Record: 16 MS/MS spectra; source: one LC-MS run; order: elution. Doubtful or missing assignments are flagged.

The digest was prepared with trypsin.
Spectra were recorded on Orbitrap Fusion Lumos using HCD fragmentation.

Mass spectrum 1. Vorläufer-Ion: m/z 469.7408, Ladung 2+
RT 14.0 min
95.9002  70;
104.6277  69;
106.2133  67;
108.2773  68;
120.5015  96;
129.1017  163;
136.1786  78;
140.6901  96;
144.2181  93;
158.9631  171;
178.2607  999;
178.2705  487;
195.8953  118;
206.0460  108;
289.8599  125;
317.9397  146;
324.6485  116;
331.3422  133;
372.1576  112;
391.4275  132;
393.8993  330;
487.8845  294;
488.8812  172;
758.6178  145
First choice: unidentified

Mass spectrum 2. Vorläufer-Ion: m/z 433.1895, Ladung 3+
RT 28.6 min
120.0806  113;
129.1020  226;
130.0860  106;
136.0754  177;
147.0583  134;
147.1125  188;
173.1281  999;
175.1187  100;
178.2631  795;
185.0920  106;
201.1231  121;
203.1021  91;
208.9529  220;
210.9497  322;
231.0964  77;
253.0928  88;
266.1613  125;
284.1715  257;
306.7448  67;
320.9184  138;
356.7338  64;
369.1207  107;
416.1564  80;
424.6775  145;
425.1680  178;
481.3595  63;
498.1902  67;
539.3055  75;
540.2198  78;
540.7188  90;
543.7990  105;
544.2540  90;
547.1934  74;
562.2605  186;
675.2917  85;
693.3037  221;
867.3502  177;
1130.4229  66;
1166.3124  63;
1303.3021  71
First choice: no confident match

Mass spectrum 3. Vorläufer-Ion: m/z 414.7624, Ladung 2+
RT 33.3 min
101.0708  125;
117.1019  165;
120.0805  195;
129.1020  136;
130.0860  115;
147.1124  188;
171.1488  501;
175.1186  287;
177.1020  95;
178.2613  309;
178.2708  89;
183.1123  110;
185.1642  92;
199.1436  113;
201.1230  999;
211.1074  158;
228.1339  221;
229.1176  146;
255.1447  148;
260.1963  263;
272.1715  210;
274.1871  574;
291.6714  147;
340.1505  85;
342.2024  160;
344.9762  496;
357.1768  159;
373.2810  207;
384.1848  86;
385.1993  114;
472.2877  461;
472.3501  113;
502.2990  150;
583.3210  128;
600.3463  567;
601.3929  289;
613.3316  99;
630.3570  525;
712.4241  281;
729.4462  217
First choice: VQEVLLK (fairly high)
Modified residues: none | Backbone bonds with an ion: 6 of 6
Fragment ions:
m/z 147.1124: y1
m/z 260.1963: y2
m/z 373.2810: y3
m/z 472.3501: y4
m/z 601.3929: y5
m/z 729.4462: y6
m/z 228.1339: b2
m/z 357.1768: b3
m/z 129.1020: y1-H2O
m/z 130.0860: y1-NH3
m/z 712.4241: y6-NH3
m/z 211.1074: b2-NH3
m/z 340.1505: b3-NH3
m/z 342.2024: int(EVL)
m/z 101.0708: imm(Q)

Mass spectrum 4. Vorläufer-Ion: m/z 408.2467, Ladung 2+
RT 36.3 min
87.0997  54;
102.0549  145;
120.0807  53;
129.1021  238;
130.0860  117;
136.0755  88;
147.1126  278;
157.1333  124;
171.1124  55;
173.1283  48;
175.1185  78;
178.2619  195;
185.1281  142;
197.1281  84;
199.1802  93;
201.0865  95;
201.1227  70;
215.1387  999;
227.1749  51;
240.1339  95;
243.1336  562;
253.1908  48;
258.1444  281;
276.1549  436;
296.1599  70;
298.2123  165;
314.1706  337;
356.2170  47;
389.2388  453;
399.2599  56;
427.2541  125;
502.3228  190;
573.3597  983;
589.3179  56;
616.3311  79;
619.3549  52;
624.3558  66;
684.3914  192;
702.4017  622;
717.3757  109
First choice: LEALLEK (fairly high)
Modified residues: none | Backbone bonds with an ion: 6 of 6
Fragment ions:
m/z 147.1126: y1
m/z 276.1549: y2
m/z 389.2388: y3
m/z 502.3228: y4
m/z 573.3597: y5
m/z 702.4017: y6
m/z 243.1336: b2
m/z 314.1706: b3
m/z 427.2541: b4
m/z 129.1021: y1-H2O
m/z 130.0860: y1-NH3
m/z 258.1444: y2-H2O
m/z 684.3914: y6-H2O
m/z 296.1599: b3-H2O
m/z 215.1387: a2
m/z 399.2599: a4
m/z 157.1333: int(AL-CO)
m/z 185.1281: int(AL)
m/z 199.1802: int(LL-CO)
m/z 201.0865: int(EA)
m/z 227.1749: int(LL)
m/z 298.2123: int(ALL)
m/z 356.2170: int(LLE)
m/z 102.0549: imm(E)

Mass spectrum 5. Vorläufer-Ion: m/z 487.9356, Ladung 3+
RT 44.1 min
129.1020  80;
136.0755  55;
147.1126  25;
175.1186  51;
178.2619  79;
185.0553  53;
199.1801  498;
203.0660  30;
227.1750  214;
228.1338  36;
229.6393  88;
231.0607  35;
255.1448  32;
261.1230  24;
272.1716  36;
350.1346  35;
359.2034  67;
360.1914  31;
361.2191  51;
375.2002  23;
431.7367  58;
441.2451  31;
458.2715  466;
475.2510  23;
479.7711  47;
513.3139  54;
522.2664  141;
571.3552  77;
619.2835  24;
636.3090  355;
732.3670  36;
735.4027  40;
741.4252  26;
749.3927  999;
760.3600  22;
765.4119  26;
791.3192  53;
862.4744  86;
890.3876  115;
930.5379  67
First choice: no reliable match

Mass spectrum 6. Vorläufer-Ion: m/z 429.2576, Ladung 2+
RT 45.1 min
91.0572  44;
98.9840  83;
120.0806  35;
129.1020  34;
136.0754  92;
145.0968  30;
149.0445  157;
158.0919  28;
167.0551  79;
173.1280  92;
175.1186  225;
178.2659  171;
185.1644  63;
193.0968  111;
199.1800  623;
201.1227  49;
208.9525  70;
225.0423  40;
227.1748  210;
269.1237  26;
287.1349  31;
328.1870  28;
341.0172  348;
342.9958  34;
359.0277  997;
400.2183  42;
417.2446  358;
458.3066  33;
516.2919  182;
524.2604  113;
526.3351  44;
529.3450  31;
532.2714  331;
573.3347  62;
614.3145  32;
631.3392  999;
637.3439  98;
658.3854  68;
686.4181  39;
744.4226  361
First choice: ILVDLER (fairly high)
Modified residues: none | Backbone bonds with an ion: 5 of 6
Fragment ions:
m/z 175.1186: y1
m/z 417.2446: y3
m/z 532.2714: y4
m/z 631.3392: y5
m/z 744.4226: y6
m/z 227.1748: b2
m/z 158.0919: y1-NH3
m/z 287.1349: y2-NH3
m/z 400.2183: y3-NH3
m/z 614.3145: y5-NH3
m/z 199.1800: a2
m/z 328.1870: int(LVD)

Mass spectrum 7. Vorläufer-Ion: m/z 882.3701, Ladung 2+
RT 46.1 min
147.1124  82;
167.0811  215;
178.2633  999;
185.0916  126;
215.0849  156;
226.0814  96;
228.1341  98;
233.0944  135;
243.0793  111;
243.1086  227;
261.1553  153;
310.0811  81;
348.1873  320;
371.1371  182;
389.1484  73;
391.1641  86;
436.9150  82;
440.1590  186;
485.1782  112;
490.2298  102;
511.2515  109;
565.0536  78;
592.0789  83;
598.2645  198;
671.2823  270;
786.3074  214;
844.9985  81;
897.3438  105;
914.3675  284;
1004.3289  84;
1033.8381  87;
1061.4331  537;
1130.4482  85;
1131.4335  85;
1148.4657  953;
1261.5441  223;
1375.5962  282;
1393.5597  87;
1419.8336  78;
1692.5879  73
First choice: EMQNLSFQDC[+57.0215]YSNK (high)
Modified residues: carbamidomethylation on C10 | Backbone bonds with an ion: 11 of 13
Fragment ions:
m/z 147.1124: y1
m/z 261.1553: y2
m/z 348.1873: y3
m/z 511.2515: y4
m/z 671.2823: y5
m/z 786.3074: y6
m/z 914.3675: y7
m/z 1061.4331: y8
m/z 1148.4657: y9
m/z 1261.5441: y10
m/z 1375.5962: y11
m/z 389.1484: b3
m/z 897.3438: y7-NH3
m/z 1130.4482: y9-H2O
m/z 1131.4335: y9-NH3
m/z 243.0793: b2-H2O
m/z 371.1371: b3-H2O
m/z 485.1782: b4-H2O
m/z 598.2645: b5-H2O
m/z 233.0944: a2
m/z 228.1341: int(NL)
m/z 243.1086: int(QN)

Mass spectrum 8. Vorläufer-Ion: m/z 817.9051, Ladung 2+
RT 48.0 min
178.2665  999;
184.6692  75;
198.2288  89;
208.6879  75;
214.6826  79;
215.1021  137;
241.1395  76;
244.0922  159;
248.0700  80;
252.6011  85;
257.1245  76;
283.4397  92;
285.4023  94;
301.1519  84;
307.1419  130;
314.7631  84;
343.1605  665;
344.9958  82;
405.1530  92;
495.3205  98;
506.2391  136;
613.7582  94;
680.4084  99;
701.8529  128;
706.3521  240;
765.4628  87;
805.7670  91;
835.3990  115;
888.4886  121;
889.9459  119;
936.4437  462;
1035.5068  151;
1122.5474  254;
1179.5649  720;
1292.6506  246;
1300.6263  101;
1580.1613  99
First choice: unassigned

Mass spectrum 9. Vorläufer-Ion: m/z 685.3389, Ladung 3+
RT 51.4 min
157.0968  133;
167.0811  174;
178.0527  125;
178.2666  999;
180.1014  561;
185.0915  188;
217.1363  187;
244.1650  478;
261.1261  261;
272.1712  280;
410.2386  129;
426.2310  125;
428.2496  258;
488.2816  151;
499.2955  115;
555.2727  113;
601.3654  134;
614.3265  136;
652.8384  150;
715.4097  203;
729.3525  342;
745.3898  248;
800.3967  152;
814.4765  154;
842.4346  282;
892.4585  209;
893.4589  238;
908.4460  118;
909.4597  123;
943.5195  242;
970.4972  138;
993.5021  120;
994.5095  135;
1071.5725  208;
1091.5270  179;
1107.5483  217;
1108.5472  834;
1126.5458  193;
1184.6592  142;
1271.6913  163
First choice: unassigned
Part of the spectrum fits: IM[+15.9949]NTFSVMPSPK, charge 2, m/z 684.34; its peaks: y2 244.1650, b2 261.1261, y4 428.2496, y7 745.3898, y8 892.4585, y9 993.5021, y10 1107.5483

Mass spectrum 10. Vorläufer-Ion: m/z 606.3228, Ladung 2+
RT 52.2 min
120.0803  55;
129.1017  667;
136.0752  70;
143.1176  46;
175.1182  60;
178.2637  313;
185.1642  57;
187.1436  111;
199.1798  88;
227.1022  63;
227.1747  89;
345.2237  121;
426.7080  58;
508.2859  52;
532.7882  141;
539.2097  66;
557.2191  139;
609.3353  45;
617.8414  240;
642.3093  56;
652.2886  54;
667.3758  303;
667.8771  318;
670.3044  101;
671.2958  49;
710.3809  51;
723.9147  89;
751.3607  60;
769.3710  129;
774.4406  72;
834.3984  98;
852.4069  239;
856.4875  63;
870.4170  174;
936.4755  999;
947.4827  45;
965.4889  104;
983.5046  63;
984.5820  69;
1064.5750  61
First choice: none found

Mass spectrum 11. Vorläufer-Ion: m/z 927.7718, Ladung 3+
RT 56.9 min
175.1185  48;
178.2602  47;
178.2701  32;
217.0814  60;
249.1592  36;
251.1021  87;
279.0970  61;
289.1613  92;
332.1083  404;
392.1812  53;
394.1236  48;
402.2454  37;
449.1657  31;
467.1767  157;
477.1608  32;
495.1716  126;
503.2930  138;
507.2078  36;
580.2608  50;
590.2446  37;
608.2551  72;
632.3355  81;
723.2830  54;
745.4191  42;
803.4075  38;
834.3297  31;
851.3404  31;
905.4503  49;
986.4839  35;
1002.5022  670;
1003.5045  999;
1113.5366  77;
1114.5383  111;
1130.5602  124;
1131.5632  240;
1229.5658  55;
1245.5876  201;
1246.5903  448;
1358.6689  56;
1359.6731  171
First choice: unassigned
Part of the spectrum fits: TDDYLDQPC[+57.0215]LETINR, charge 2, m/z 926.92; its peaks: y1 175.1185, b2 217.0814, y2 289.1613, b3 332.1083, y3 402.2454, b4 495.1716, y4 503.2930, b5 608.2551, y5 632.3355, b6 723.2830, y6 745.4191, b7 851.3404, y7 905.4503, y8 1002.5022, y9 1130.5602, y10 1245.5876, y11 1358.6689

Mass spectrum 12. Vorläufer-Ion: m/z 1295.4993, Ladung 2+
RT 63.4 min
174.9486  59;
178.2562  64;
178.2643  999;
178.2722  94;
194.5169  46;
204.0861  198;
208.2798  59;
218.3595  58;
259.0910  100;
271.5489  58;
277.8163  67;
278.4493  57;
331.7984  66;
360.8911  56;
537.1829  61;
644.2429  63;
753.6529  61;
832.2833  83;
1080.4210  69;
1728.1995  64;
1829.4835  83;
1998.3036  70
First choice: none found

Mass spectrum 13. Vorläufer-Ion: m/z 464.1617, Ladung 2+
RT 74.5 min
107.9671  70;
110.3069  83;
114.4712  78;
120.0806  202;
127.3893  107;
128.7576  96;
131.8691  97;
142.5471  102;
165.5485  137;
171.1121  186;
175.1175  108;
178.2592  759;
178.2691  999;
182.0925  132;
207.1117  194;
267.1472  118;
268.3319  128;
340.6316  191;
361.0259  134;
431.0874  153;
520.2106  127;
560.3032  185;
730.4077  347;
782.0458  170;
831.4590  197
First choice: no reliable match

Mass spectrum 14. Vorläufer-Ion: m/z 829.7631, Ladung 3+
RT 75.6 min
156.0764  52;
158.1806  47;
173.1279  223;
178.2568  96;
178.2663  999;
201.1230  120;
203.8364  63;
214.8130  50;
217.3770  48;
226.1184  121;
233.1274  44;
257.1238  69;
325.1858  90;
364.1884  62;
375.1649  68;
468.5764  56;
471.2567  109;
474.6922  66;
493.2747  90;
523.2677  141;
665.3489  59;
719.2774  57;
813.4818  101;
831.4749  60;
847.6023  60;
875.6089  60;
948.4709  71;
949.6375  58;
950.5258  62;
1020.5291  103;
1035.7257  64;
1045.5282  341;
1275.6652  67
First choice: not identified

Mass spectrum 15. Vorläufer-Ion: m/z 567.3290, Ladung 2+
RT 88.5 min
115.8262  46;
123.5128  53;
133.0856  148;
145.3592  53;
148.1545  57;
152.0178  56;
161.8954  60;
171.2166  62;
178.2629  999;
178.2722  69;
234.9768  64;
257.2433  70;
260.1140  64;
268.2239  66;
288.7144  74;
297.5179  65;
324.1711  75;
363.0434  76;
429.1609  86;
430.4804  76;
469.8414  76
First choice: unassigned

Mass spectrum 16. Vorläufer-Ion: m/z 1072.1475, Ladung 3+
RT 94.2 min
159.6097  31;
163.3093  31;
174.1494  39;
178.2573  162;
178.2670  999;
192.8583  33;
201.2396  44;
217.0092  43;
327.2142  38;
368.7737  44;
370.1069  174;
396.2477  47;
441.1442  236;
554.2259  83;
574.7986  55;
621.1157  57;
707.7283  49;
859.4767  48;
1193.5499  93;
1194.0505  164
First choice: unidentified